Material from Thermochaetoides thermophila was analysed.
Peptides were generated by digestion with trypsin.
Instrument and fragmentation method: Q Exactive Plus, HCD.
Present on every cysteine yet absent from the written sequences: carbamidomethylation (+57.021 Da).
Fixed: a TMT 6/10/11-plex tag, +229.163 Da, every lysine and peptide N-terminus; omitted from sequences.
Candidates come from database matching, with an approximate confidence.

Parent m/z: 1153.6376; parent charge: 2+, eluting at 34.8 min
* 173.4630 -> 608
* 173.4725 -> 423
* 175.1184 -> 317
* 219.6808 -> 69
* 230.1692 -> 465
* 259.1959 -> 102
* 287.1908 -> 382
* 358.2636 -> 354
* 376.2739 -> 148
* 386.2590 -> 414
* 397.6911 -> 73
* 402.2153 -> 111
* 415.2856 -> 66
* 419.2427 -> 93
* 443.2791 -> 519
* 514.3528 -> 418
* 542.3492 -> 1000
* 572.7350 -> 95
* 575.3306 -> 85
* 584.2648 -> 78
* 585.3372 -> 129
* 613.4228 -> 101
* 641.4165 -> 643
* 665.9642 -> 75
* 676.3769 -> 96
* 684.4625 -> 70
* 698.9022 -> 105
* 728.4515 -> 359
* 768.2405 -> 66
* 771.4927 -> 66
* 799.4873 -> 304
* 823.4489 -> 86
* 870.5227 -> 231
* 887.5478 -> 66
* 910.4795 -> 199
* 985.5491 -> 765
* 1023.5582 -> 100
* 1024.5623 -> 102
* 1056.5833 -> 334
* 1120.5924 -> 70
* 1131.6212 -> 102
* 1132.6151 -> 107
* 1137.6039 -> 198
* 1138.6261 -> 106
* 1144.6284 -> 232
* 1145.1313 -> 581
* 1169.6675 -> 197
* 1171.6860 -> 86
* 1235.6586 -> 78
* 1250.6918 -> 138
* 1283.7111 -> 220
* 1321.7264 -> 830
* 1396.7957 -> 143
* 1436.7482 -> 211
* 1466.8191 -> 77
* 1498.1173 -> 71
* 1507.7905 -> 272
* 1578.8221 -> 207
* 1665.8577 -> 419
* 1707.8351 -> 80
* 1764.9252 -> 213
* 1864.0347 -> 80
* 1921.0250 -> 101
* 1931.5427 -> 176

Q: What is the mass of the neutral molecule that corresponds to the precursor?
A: The calculation (m/z − 1.00728) × 2 returns 2305.261 Da.

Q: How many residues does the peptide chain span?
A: Peptide length = 21 residues.

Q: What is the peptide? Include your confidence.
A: GVGVVSAADALNLSFTGVMLR
P(correct): 99%

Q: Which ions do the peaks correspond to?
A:
m/z 175.1184: y1
m/z 230.1692: cleaved tag
m/z 259.1959: a1
m/z 287.1908: b1
m/z 358.2636: a2
m/z 386.2590: b2
m/z 402.2153: y3-NH3
m/z 415.2856: a3
m/z 419.2427: y3
m/z 443.2791: b3
m/z 514.3528: a4
m/z 542.3492: b4
m/z 575.3306: y5
m/z 613.4228: a5
m/z 641.4165: b5
m/z 676.3769: y6
m/z 728.4515: b6
m/z 771.4927: a7
m/z 799.4873: b7
m/z 823.4489: y7
m/z 870.5227: b8
m/z 910.4795: y8
m/z 985.5491: b9
m/z 1023.5582: y9
m/z 1024.5623: y9 iso1
m/z 1056.5833: b10
m/z 1137.6039: y10
m/z 1144.6284: parent-H2O 2+
m/z 1145.1313: parent-NH3 2+
m/z 1169.6675: b11
m/z 1250.6918: y11
m/z 1283.7111: b12
m/z 1321.7264: y12
m/z 1396.7957: b13
m/z 1436.7482: y13
m/z 1507.7905: y14
m/z 1578.8221: y15
m/z 1665.8577: y16
m/z 1764.9252: y17
m/z 1921.0250: y19

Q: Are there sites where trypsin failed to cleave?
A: It has none.

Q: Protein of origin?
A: NADH-ubiquinone oxidoreductase 49 kDa subunit-like protein (CTHT_0057080, G0SCG0, Chaetomium thermophilum), residues 317 to 337.

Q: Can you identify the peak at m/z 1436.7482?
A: m/z 1436.7482 is y13: the last 13 residues (DALNLSFTGVMLR), charge 1+.